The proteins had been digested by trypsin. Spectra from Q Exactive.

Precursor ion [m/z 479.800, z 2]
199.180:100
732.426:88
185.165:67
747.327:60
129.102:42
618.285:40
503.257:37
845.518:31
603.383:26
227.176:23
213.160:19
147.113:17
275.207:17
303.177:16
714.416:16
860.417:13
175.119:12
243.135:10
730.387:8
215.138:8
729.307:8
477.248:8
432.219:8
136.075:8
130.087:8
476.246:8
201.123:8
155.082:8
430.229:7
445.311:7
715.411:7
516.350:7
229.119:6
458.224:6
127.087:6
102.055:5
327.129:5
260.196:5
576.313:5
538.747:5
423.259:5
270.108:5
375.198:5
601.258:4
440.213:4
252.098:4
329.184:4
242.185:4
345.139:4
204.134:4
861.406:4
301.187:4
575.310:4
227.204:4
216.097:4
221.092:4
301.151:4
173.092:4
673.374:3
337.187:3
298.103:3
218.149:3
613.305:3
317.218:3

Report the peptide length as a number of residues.
The peptide has 9 residues.

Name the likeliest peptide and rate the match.
IIESAGLKK [99%]

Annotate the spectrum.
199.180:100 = a2
732.426:88 = y7
185.165:67 = none
747.327:60 = none
129.102:42 = y1-H2O
618.285:40 = none
503.257:37 = none
845.518:31 = none
603.383:26 = y6
227.176:23 = b2
213.160:19 = none
147.113:17 = y1
275.207:17 = y2
303.177:16 = none
714.416:16 = y7-H2O
860.417:13 = none
175.119:12 = none
243.135:10 = internal IE
730.387:8 = none
215.138:8 = internal IE-CO
729.307:8 = none
477.248:8 = none
432.219:8 = none
136.075:8 = none
130.087:8 = y1-NH3
476.246:8 = none
201.123:8 = none
155.082:8 = none
430.229:7 = none
445.311:7 = y4
715.411:7 = none
516.350:7 = y5
229.119:6 = none
458.224:6 = none
127.087:6 = none
102.055:5 = imm(E)
327.129:5 = none
260.196:5 = none
576.313:5 = none
538.747:5 = none
423.259:5 = y8 2+
270.108:5 = none
375.198:5 = none
601.258:4 = none
440.213:4 = none
252.098:4 = none
329.184:4 = internal SAGL
242.185:4 = internal LK
345.139:4 = internal ESAG
204.134:4 = none
861.406:4 = none
301.187:4 = none
575.310:4 = none
227.204:4 = none
216.097:4 = internal SAG
221.092:4 = none
301.151:4 = none
173.092:4 = none
673.374:3 = none
337.187:3 = none
298.103:3 = none
218.149:3 = none
613.305:3 = none
317.218:3 = none

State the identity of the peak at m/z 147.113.
That's y1 at m/z 147.113, in other words the last residue (K), charge 1+.